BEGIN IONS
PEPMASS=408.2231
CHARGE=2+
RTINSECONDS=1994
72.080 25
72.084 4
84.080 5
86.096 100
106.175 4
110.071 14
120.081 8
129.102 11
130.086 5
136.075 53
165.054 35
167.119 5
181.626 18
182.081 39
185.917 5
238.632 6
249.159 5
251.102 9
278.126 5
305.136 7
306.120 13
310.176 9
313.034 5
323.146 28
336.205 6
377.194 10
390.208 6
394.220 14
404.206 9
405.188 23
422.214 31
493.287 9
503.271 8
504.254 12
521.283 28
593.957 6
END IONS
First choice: QGHVVIY
Certainty: very high
Other possibilities: none
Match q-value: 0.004
Neutral mass: 814.432 Da
Assigned peaks:
| m/z | ion |
|---|---|
| 86.096 | immonium L/I |
| 136.075 | immonium Y |
| 182.081 | y1 |
| 422.214 | b4 |
| 323.146 | b3 |
| 521.283 | b5 |
| 72.080 | immonium V |
| 405.188 | b4-NH3 |
| 394.220 | a4 |
| 110.071 | immonium H |
| 306.120 | b3-NH3 |
| 504.254 | b5-NH3 |
| 493.287 | a5 |
| 404.206 | b4-H2O |
| 503.271 | b5-H2O |
| 305.136 | b3-H2O |
| 336.205 | HVV internal |

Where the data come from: Origin (species): Arabidopsis thaliana. The sample: genotype: DCS2 overexpression (YFP tag); treatment: immunoprecipitation bait DCS2 (YFP tag). Digestion: trypsin. Fragmentation by HCD; spectra measured on Orbitrap Fusion.